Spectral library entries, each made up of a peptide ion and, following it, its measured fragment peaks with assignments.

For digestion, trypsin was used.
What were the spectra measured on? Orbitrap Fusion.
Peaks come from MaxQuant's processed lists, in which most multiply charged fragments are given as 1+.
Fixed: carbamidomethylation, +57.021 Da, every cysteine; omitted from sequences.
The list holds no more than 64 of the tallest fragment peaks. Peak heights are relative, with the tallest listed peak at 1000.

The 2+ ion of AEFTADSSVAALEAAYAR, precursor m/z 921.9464
262.056 | 1000
120.081 | 655 imm F
192.014 | 596
160.043 | 502
294.051 | 463
935.485 | 432 y9
302.400 | 419
178.053 | 292
210.026 | 228
123.989 | 223
115.022 | 190
212.042 | 175
176.021 | 161
203.020 | 159
129.102 | 151
1208.615 | 135 y12
1323.646 | 135 y13
201.087 | 133 b2
166.000 | 130
227.104 | 130
136.076 | 127 imm Y
864.460 | 123 y8
234.026 | 122
199.108 | 116
1034.551 | 111 y10
175.119 | 92 y1
159.092 | 89
272.162 | 83
1091.998 | 79
1394.654 | 79
1121.589 | 77 y11
280.167 | 74
264.053 | 72
680.339 | 72 y6
254.146 | 69
811.338 | 69
302.472 | 68
409.214 | 65 y3
221.092 | 64
193.098 | 63
123.999 | 58
Chance of being right: 99%